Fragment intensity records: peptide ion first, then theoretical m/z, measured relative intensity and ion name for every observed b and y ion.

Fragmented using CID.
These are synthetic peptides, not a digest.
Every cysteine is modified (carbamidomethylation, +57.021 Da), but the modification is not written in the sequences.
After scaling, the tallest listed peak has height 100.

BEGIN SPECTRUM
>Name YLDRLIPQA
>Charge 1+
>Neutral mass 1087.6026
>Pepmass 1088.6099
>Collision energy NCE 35
697.436   100 = y6 / 774.451   51 = b6 / 999.562   33 = b8 / 548.283   32 = b4 / 661.367   12 = b5 / 812.462   11 = y7 / 315.166   5 = y3 / 392.182   3 = b3 / 428.250   2 = y4 / 541.334   2 = y5
925.547   2 = y8 / 871.504   1 = b7
END SPECTRUM

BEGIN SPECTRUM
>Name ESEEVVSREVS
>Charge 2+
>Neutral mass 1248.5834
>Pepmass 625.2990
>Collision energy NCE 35
572.778   100 = b10^2 / 523.243   57 = b9^2 / 1045.480   34 = b9 / 577.294   17 = y5 / 676.362   15 = y6 / 574.235   9 = b5 / 916.437   8 = b8 / 673.304   6 = b6 / 458.722   5 = b8^2 / 490.262   5 = y4
775.431   4 = y7 / 205.118   3 = y2 / 334.161   2 = y3 / 475.167   2 = b4 / 560.778   2 = y10^2 / 760.336   2 = b7 / 904.473   2 = y8 / 346.124   1 = b3 / 1144.548   1 = b10
END SPECTRUM

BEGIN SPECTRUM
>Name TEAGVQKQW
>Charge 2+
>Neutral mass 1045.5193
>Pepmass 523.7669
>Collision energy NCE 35
816.436   100 = y7 / 842.437   99 = b8 / 589.309   61 = y4 / 231.098   53 = b2 / 205.097   40 = y1 / 745.399   36 = y6 / 461.251   34 = y3 / 458.225   32 = b5 / 408.722   27 = y7^2 / 714.378   23 = b7
302.135   19 = b3 / 421.722   19 = b8^2 / 586.283   16 = b6 / 333.156   13 = y2 / 688.378   11 = y5 / 359.156   6 = b4 / 373.203   2 = y6^2 / 473.243   2 = y8^2 / 344.692   1 = y5^2
END SPECTRUM

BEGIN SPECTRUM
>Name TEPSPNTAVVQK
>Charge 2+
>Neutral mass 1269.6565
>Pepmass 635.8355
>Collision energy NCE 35
520.790   100 = y10^2 / 1040.573   10 = y10 / 856.489   7 = y8 / 626.278   6 = b6 / 512.235   4 = b5 / 231.098   2 = b2 / 428.748   2 = y8^2
END SPECTRUM

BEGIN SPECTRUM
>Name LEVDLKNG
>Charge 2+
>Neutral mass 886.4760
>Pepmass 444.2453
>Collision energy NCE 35
645.357   100 = y6 / 243.134   64 = b2 / 546.288   26 = y5 / 431.261   10 = y4 / 342.202   9 = b3 / 698.408   8 = b6 / 570.313   7 = b5 / 318.177   6 = y3 / 457.229   5 = b4 / 774.399   5 = y7
190.082   4 = y2 / 216.134   3 = y4^2 / 406.729   3 = b7^2 / 323.182   2 = y6^2
END SPECTRUM

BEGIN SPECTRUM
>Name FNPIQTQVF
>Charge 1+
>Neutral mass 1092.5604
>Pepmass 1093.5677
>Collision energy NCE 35
928.489   100 = b8 / 832.456   31 = y7 / 829.420   28 = b7 / 600.314   11 = b5 / 701.362   10 = b6 / 622.320   6 = y5 / 472.255   3 = b4 / 946.499   2 = y8
END SPECTRUM

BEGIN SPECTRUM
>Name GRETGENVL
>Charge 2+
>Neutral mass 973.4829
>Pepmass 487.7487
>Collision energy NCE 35
422.201   100 = b8^2 / 843.396   14 = b8 / 744.327   7 = b7 / 630.284   4 = b6 / 214.130   3 = b2 / 231.170   2 = y2 / 372.667   2 = b7^2 / 444.220   1 = b4
END SPECTRUM

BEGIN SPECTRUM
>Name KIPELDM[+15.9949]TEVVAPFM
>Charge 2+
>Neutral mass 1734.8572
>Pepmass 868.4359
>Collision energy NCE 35
1342.692   100 = b12 / 394.180   43 = y3 / 1271.655   36 = b11 / 465.217   17 = y4 / 1172.587   12 = b10 / 793.910   9 = b14^2 / 720.376   8 = b13^2 / 1494.685   7 = y13 / 297.127   4 = y2 / 1073.518   4 = b9
564.285   3 = y5 / 663.353   3 = y6 / 671.850   3 = b12^2 / 636.331   1 = b11^2 / 696.393   1 = b6 / 1155.506   1 = y10
END SPECTRUM

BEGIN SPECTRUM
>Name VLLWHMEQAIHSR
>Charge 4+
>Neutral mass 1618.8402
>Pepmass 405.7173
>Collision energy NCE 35
469.903   100 = y11^3 / 507.598   35 = y12^3 / 432.208   11 = y10^3 / 213.160   8 = b2 / 554.769   4 = y9^2 / 486.240   1 = y8^2 / 647.809   1 = y10^2
END SPECTRUM

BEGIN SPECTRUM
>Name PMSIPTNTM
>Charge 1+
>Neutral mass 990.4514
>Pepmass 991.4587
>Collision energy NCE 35
563.249   100 = y5 / 676.333   6 = y6 / 842.408   6 = b8 / 741.360   3 = b7 / 365.149   2 = y3 / 429.217   2 = b4 / 763.365   2 = y7 / 627.317   1 = b6
END SPECTRUM

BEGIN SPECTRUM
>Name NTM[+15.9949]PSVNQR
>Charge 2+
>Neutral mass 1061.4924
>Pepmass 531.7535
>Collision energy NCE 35
700.374   100 = y6 / 424.208   29 = y7^2 / 363.133   19 = b3 / 216.098   14 = b2 / 847.409   12 = y7 / 417.220   11 = y3 / 474.732   11 = y8^2 / 646.286   4 = b6 / 516.289   3 = y4 / 302.164   2 = y5^2
350.690   2 = y6^2 / 603.321   2 = y5 / 303.178   1 = y2
END SPECTRUM